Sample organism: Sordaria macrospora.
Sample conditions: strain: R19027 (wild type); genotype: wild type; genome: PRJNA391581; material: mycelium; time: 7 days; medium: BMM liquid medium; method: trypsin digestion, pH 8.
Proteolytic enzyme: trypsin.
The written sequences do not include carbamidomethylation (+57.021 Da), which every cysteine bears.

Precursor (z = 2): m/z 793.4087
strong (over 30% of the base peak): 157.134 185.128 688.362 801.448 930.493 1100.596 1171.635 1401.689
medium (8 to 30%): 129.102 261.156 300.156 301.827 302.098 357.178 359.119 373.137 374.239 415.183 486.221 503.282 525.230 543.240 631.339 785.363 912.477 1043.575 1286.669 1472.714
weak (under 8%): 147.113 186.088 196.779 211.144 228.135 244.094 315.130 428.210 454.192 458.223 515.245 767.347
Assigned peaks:
mz,ion
129.102,y1-H2O
147.113,y1
157.134,a2
185.128,b2
186.088,int. GQ
228.135,int. LN
244.094,int. DAG
261.156,y2
300.156,b3
302.098,int. ADD
315.130,int. GQE
357.178,int. ELN
359.119,int. DDAG
373.137,int. ADDA
374.239,y3
415.183,b4
458.223,a5
486.221,b5
503.282,y4
515.245,a6
525.230,b6-H2O
543.240,b6
631.339,y5
688.362,y6
785.363,b8
801.448,y7
912.477,y8-H2O
930.493,y8
1043.575,y9
1100.596,y10
1171.635,y11
1286.669,y12
1401.689,y13
1472.714,y14
Peptide: LADDAGLELGQELNK - 0.99
PTMs: none | Monoisotopic mass: 1584.7995 Da | Precursor error: +2.1 ppm | Explained intensity: 95% | Cleavages seen: 14 of 14 | From protein: Vacuolar protein-sorting-associated protein 46 (SMACR_06857, A0A8S8ZNF4) | Location: 161-175 | Protein's organism: Sordaria macrospora | Observed mass: 1584.803 Da